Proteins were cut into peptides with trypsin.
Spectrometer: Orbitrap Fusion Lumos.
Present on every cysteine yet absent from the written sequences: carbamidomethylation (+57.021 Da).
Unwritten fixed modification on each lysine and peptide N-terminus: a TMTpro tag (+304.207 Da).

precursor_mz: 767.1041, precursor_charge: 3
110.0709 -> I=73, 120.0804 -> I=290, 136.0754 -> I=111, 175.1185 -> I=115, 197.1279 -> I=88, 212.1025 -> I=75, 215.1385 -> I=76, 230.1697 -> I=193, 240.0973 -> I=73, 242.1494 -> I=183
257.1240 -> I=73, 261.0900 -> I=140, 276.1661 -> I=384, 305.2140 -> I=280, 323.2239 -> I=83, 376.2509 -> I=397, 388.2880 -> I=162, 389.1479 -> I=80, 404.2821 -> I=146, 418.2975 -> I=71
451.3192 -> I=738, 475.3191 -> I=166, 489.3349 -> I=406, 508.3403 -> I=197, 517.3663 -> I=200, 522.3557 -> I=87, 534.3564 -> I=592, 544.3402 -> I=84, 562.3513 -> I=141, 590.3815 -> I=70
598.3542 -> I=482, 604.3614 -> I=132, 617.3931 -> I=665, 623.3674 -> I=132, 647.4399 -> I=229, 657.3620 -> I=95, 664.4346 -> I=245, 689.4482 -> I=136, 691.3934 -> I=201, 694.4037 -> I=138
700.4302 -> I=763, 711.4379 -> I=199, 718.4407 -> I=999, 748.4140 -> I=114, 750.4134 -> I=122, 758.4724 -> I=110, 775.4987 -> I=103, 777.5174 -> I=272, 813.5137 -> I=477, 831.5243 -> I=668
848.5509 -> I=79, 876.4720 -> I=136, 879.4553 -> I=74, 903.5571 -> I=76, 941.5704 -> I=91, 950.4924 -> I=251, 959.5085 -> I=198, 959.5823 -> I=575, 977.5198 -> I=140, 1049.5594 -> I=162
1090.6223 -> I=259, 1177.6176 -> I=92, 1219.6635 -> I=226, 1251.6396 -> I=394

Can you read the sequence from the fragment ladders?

The precursor at m/z 767.1041 with charge 3+ has a neutral mass of 2298.290 Da.

y ladder from the C-terminus, baseline water + proton = 19.018:
y1 451.3192: +432.3014 = K(+304.21)
y2 598.3542: +147.0350 = M(+15.99)
y3 711.4379: +113.0837 = L/I
Remaining mass between the last y ion and MH+: 1587.86 = unidentified residues

b ions, from the N-terminus, starting at a proton (1.007):
b1 376.2509: +375.2436 = A with the terminal +304.21
b2 489.3349: +113.0840 = L/I
b3 617.3931: +128.0582 = Q
b4 718.4407: +101.0476 = T
b5 831.5243: +113.0836 = L/I
b6 959.5823: +128.0580 = Q
b7 1090.6223: +131.0400 = M
b8 1219.6635: +129.0412 = E

Across the two ladders, b 1219.6635 to the complement of y 711.4379: 369.20 = unidentified residues

These singly charged ions give only part of the sequence: ALQTLQME{369.20}LM[Oxidation]K. L = Leu or Ile.

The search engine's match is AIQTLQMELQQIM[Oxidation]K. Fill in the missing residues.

369.20: LQQ, 369.201 by calculation
Peptide mass: 2298.294 Da (calculated).

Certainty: very high, 99%
Annotation:
mz,ion
451.3192,y(1)
598.3542,y(2)
711.4379,y(3)
376.2509,b(1)
489.3349,b(2)
617.3931,b(3)
718.4407,b(4)
831.5243,b(5)
959.5823,b(6)
1090.6223,b(7)
1219.6635,b(8)
534.3564,y(2)-CH4SO
647.4399,y(3)-CH4SO
775.4987,y(4)-CH4SO
903.5571,y(5)-CH4SO
700.4302,b(4)-H2O
813.5137,b(5)-H2O
941.5704,b(6)-H2O
197.1279,int(TL-H2O)
215.1385,int(TL)
242.1494,int(IQ)
257.1240,int(QQ)
261.0900,int(ME)
389.1479,int(QME)
305.2140,tag ion
Probably mixed in: GLSEGQTFQVAEFIVDTR (3+), giving y(1) 175.1185, y(2) 276.1661, b(2) 475.3191, b(3) 562.3513, b(4) 691.3934, b(5) 748.4140, y(6) 750.4134, b(6) 876.4720, y(7) 879.4553, y(8) 950.4924, b(7) 977.5198, y(9) 1049.5594, y(10) 1177.6176